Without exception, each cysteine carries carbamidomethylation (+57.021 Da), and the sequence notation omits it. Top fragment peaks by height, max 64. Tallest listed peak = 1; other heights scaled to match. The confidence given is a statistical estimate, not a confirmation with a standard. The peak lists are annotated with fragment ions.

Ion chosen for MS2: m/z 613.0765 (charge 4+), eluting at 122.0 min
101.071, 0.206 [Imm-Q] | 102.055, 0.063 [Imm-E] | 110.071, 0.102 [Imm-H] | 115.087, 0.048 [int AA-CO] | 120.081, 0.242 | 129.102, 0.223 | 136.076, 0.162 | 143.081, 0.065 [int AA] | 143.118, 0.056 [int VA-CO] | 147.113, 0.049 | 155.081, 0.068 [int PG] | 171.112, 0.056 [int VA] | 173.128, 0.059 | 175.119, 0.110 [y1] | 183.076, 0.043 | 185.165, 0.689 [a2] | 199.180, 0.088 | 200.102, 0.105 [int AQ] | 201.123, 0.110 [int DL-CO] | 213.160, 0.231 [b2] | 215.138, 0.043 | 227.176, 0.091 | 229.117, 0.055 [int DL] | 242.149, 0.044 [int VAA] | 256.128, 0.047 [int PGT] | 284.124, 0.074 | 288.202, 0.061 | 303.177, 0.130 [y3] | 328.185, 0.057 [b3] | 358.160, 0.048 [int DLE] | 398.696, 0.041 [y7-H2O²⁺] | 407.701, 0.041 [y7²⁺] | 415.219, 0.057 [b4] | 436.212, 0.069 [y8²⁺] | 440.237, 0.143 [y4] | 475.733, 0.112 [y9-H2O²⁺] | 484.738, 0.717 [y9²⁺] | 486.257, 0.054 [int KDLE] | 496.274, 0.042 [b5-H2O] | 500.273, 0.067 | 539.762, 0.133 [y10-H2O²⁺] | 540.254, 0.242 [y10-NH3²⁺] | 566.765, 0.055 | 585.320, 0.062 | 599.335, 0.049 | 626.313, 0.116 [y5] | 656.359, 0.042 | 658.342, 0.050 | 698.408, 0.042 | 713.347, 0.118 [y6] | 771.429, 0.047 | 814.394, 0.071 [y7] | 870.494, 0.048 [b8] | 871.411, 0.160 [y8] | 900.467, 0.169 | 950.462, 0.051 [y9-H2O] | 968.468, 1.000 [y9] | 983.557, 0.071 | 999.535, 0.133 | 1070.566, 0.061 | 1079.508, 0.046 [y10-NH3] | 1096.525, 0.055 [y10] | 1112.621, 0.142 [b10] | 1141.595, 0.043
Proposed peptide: LVDSVLKDLEVAAQPGTSWHGAR (98%)
PTMs: none | Monoisotopic mass: 2448.2761 Da | Error: +0.3 ppm | Bond coverage: 14 of 22 | Source protein: Collagen alpha-4(VI) chain (Col6a4, A2AX52) | Protein positions: 2004-2026 | Species: Mus musculus | Residues the ladder does not order: L1-V2, V5-D8, L9-E10, V11-A13, G21-A22

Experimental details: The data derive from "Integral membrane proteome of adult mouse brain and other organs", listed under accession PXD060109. Organism: Mus musculus. Experimental condition: genotype: wild type; material: intestine; extract: integral membrane fraction (carbonate-extracted); time: adult. Digestion of the proteins employed trypsin.